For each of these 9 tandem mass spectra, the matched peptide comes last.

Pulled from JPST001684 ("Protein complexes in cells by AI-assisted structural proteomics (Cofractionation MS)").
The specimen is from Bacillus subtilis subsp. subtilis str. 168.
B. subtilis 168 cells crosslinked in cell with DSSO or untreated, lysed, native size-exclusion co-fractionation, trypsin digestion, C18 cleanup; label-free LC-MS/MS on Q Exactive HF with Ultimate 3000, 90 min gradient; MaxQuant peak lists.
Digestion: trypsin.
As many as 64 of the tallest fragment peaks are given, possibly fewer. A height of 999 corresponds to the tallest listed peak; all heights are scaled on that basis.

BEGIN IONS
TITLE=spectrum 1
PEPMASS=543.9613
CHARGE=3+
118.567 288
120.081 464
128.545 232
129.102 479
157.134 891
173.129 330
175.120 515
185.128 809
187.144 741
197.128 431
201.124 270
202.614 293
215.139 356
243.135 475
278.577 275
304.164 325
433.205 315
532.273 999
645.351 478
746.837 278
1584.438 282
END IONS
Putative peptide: ALLETIGDATLVEER
Confidence in the match: highly likely
Modified residues: none
Calculated mass: 1628.8621 Da
Precursor error: -0.0 ppm
Neutral mass: 1628.862 Da
Annotation: 157.134: a2; 175.120: y1; 185.128: b2; 187.144: internal TI-CO; 197.128: internal TI-H2O; 215.139: internal TI; 243.135: internal LE; 304.164: y2; 433.205: y3; 532.273: y4; 645.351: y5

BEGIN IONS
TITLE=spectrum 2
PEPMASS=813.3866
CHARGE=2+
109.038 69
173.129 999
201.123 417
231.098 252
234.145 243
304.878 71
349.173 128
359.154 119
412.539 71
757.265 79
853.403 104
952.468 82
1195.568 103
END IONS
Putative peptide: TVTEQDVNNYLDSK
Confidence in the match: highly likely
Modified residues: none
Calculated mass: 1624.7580 Da
Precursor error: +0.4 ppm
Neutral mass: 1624.759 Da
Annotation: 173.129: a2; 201.123: b2; 231.098: internal TE; 234.145: y2; 349.173: y3; 359.154: internal TEQ; 853.403: y7; 952.468: y8; 1195.568: y10

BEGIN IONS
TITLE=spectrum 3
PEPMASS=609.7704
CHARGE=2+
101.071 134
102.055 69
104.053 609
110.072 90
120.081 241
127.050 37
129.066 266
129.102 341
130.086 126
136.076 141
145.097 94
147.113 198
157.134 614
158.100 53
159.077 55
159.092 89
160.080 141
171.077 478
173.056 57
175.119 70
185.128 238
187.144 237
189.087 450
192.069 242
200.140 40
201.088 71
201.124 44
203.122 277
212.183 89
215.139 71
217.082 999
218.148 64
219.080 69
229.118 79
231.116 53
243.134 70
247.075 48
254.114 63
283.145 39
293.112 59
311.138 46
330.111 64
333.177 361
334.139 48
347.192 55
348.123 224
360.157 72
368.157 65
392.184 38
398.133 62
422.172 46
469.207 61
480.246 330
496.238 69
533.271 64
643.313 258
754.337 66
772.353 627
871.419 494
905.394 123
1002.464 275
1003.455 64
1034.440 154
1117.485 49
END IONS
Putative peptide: TDMVEYFGEK
Confidence in the match: almost certain
Modified residues: none
Calculated mass: 1217.5274 Da
Precursor error: -1.0 ppm
Neutral mass: 1217.526 Da
Annotation: 102.055: imm. E; 104.053: imm. M; 120.081: imm. F; 129.102: y1-H2O; 130.086: y1-NH3; 136.076: imm. Y; 147.113: y1; 189.087: a2; 201.124: internal VE-CO; 203.122: internal MV-CO; 217.082: b2; 219.080: internal DM-CO; 229.118: internal VE; 231.116: internal MV; 247.075: internal DM; 283.145: internal YF-CO; 293.112: internal EY; 311.138: internal YF; 330.111: b3-H2O; 333.177: y3; 334.139: internal FGE; 348.123: b3; 360.157: internal MVE; 392.184: internal VEY; 480.246: y4; 643.313: y5; 754.337: y6-H2O; 772.353: y6; 871.419: y7; 1002.464: y8; 1117.485: y9

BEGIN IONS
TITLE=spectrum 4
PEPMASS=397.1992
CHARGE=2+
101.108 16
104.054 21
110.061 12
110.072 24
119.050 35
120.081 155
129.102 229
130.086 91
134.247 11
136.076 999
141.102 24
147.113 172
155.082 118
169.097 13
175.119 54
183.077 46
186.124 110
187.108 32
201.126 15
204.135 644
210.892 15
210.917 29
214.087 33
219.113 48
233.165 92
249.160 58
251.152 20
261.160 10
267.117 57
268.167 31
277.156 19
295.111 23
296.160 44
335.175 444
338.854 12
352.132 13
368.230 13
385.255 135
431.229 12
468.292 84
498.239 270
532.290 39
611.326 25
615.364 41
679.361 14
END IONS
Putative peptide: [-17.0265]-QALYMGK
Confidence in the match: almost certain
Modified residues: cyclisation to pyroglutamate on the N-terminus
Calculated mass: 792.3840 Da
Precursor error: -0.2 ppm
Neutral mass: 792.384 Da
Annotation: 101.108: imm. K; 104.054: imm. M; 129.102: y1-H2O; 130.086: y1-NH3; 136.076: imm. Y; 147.113: y1; 155.082: a2; 183.077: b2; 186.124: y2-H2O; 187.108: y2-NH3; 204.135: y2; 249.160: internal LY-CO; 267.117: internal YM-CO; 268.167: a3; 277.156: internal LY; 295.111: internal YM; 296.160: b3; 335.175: y3; 352.132: internal YMG; 498.239: y4; 611.326: y5

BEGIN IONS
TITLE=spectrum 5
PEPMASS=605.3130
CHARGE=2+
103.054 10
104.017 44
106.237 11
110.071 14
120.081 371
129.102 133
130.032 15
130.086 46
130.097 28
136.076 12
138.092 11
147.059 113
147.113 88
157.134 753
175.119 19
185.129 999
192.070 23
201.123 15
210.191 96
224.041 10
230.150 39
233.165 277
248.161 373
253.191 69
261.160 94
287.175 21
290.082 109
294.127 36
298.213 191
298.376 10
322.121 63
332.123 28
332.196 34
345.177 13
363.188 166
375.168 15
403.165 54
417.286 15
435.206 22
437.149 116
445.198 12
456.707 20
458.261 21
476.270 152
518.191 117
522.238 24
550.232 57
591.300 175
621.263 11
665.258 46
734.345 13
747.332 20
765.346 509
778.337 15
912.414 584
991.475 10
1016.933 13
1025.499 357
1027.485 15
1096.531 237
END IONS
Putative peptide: IALFC[+71.0371]DIDTK
Confidence in the match: highly likely
Neutral mass: 1208.611 Da
Annotation: 120.081: imm. F; 129.102: y1-H2O; 130.086: y1-NH3; 147.113: y1; 157.134: a2; 185.129: b2; 230.150: y2-H2O; 233.165: internal LF-CO; 248.161: y2; 261.160: internal LF; 290.082: internal C[+71.0371]D; 294.127: internal FC[+71.0371]-CO; 298.213: b3; 322.121: internal FC[+71.0371]; 332.196: internal ALF; 345.177: y3-H2O; 363.188: y3; 403.165: internal C[+71.0371]DI; 435.206: internal LFC[+71.0371]; 437.149: internal FC[+71.0371]D; 456.707: y7 2+; 458.261: y4-H2O; 476.270: y4; 518.191: internal C[+71.0371]DID; 550.232: internal LFC[+71.0371]D; 591.300: y5; 747.332: y6-H2O; 765.346: y6; 912.414: y7; 1025.499: y8; 1096.531: y9

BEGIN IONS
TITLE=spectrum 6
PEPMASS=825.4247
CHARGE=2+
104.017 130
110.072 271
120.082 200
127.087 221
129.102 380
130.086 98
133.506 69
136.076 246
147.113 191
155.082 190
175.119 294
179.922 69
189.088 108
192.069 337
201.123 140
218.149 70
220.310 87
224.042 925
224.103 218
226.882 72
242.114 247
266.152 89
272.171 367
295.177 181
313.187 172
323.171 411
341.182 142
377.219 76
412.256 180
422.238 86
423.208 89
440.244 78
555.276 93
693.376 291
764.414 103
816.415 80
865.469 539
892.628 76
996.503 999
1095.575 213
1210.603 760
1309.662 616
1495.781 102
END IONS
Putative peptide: GPSVVDVMTAGAHGVPR
Confidence in the match: almost certain
Modified residues: none
Calculated mass: 1648.8355 Da
Precursor error: -0.4 ppm
Neutral mass: 1648.835 Da
Annotation: 110.072: imm. H; 127.087: a2; 155.082: b2; 175.119: y1; 224.103: b3-H2O; 242.114: b3; 272.171: y2; 313.187: a4; 323.171: b4-H2O; 341.182: b4; 412.256: a5; 422.238: b5-H2O; 440.244: b5; 555.276: b6; 693.376: y7; 764.414: y8; 816.415: parent-H2O 2+; 865.469: y9; 996.503: y10; 1095.575: y11; 1210.603: y12; 1309.662: y13; 1495.781: y15

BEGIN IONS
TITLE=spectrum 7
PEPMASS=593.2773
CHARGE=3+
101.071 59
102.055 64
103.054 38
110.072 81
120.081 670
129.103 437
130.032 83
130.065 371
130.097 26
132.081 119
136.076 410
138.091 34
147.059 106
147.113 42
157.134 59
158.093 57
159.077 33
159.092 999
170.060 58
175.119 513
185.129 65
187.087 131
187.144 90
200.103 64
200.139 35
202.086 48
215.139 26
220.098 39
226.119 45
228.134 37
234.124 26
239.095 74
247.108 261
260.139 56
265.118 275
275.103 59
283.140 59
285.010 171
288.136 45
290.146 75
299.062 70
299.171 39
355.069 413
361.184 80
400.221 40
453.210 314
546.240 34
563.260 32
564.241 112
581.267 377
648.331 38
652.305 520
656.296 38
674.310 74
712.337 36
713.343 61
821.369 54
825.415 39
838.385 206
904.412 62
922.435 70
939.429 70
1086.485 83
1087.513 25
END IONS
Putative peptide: EYGDKVFTWAQYDR
Confidence in the match: almost certain
Modified residues: none
Calculated mass: 1776.8107 Da
Precursor error: -0.4 ppm
Neutral mass: 1776.810 Da
Annotation: 101.071: imm. Q; 102.055: a1; 120.081: imm. F; 136.076: imm. Y; 158.093: y1-NH3; 159.092: imm. W; 175.119: y1; 200.103: internal AQ; 260.139: internal TW-CO; 265.118: a2; 275.103: b2-H2O; 288.136: internal TW; 290.146: y2; 400.221: internal GDKV; 453.210: y3; 563.260: y4-H2O; 564.241: y4-NH3; 581.267: y4; 648.331: y10-H2O 2+; 652.305: y5; 674.310: b6-H2O; 838.385: y6; 922.435: b8-H2O; 939.429: y7

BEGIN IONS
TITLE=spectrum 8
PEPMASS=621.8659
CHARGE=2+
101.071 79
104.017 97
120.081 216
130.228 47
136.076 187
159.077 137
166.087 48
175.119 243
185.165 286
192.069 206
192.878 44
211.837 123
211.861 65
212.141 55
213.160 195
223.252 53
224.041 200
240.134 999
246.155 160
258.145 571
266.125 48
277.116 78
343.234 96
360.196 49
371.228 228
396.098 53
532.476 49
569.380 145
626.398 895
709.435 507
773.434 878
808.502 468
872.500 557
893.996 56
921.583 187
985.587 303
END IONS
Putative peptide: ASVLVM[+15.9949]GPLLAR
Confidence in the match: almost certain
Modified residues: oxidation on M6
Calculated mass: 1241.7166 Da
Precursor error: +0.5 ppm
Neutral mass: 1241.717 Da
Annotation: 159.077: b2; 175.119: y1; 185.165: internal VL-CO; 213.160: internal VL; 240.134: b3-H2O; 246.155: y2; 258.145: b3; 343.234: a4; 360.196: internal LVM[+15.9949]; 371.228: b4; 569.380: y5; 626.398: y6; 709.435: y7-CH4SO; 773.434: y7; 808.502: y8-CH4SO; 872.500: y8; 921.583: y9-CH4SO; 985.587: y9

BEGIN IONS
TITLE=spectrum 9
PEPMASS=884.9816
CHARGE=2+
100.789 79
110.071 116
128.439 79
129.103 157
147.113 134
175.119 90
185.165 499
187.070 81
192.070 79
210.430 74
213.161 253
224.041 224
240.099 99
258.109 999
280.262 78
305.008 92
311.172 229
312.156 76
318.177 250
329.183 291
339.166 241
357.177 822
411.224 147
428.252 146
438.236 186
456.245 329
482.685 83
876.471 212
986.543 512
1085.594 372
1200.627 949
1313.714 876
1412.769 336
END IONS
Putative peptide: EGAVVIDVGVNRLENGK
Confidence in the match: almost certain
Modified residues: none
Calculated mass: 1767.9479 Da
Precursor error: +0.4 ppm
Neutral mass: 1767.949 Da
Annotation: 129.103: y1-H2O; 147.113: y1; 185.165: internal VI-CO; 187.070: b2; 213.161: internal VI; 240.099: b3-H2O; 258.109: b3; 318.177: y3; 329.183: a4; 339.166: b4-H2O; 357.177: b4; 428.252: a5; 438.236: b5-H2O; 456.245: b5; 876.471: parent-NH3 2+; 986.543: y9; 1085.594: y10; 1200.627: y11; 1313.714: y12; 1412.769: y13